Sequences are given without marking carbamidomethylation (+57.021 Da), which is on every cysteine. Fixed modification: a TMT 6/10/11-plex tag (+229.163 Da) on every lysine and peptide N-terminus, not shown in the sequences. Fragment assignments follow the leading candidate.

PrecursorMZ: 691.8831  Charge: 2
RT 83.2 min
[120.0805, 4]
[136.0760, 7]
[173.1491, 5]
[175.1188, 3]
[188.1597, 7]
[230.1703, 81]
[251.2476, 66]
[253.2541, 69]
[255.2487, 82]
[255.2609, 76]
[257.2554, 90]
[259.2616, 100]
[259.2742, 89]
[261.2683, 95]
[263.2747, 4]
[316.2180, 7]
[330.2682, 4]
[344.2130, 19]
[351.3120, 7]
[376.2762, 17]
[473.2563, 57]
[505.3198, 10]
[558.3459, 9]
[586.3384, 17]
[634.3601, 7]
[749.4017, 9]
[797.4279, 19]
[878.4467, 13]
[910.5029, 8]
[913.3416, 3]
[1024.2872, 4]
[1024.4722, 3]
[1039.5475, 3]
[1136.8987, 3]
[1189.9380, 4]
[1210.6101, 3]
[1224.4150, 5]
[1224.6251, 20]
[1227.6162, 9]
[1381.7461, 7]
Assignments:
- Imm-Y, 136.08
- intact tag, 230.17
- a1, 316.22
- b1, 344.21
- y1, 376.28
- b2, 473.26
- y2, 505.32
- a3, 558.35
- b3, 586.34
- y3, 634.36
- b4, 749.40
- y4, 797.43
- b5, 878.45
- y5, 910.50
- y6, 1039.55
Peptide candidates:
* NEIYEEK, 0.99
Mods: only the fixed ones
Theoretical neutral mass: 1381.7495 Da
Precursor error: +1.6 ppm
Bond coverage: 6 of 6
From protein: fatty acid amide hydrolase (MGAL_10B052850, A0A8B6CGZ5)
Organism: Mytilus galloprovincialis
Observed mass: 1381.752 Da
Order taken from the database: none

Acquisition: In terms of species, the sample is from Mytilus galloprovincialis. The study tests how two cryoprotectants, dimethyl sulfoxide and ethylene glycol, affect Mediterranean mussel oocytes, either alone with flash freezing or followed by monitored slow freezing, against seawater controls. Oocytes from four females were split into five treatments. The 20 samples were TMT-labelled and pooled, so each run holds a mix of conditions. The sample: material: oocytes; multiplexed conditions: seawater control, DMSO 1.5 M, ethylene glycol 1.5 M, each cryoprotectant with flash freezing or monitored slow freezing; fraction: 2. Proteins were subjected to digestion with trypsin. The mass spectrometer used for acquisition was LTQ Orbitrap Elite.